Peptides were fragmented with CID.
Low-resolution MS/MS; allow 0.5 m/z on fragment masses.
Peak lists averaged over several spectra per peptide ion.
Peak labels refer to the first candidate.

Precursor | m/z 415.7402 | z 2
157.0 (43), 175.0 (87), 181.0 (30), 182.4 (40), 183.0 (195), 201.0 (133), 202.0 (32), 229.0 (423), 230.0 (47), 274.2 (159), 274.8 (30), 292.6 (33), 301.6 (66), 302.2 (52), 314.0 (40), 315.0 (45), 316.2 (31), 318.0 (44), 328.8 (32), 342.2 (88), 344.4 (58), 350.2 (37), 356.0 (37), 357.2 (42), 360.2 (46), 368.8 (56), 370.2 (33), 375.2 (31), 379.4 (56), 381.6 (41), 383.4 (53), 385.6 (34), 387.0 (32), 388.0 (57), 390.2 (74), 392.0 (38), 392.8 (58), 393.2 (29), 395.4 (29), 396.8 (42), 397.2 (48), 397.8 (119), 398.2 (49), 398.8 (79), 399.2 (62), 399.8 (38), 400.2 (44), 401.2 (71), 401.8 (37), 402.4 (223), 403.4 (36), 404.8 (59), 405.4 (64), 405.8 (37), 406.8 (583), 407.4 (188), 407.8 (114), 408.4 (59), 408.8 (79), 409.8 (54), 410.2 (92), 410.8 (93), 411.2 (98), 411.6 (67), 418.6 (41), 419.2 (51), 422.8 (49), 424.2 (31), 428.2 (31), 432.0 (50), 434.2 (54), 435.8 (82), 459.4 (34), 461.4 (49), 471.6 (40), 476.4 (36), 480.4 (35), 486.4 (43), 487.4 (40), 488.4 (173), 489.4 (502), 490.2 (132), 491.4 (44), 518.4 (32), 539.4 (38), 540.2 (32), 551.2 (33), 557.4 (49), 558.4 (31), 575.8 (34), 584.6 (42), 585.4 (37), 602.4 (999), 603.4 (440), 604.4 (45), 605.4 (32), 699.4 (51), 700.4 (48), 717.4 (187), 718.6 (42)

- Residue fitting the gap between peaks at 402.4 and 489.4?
  Gap 87.0: serine (S), residue mass 87.0.

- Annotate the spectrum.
  175.0: y1 +R
274.2: y2 +V
402.4: y3 +Q
489.4: y4 +S
602.4: y5 +L
717.4: y6 +D
229.0: b2 +ID
342.2: b3 +L
557.4: b5 +SQ
411.2: b4-H2O
201.0: a2
406.8: prec-H2O++
403.4: y3 13C
490.2: y4 13C
603.4: y5 13C
718.6: y6 13C

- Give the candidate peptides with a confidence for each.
  IDLSQVR - 99%

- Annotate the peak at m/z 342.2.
  Ion: b3. m/z: 342.2. Corresponds to the first 3 residues (IDL), charge 1+.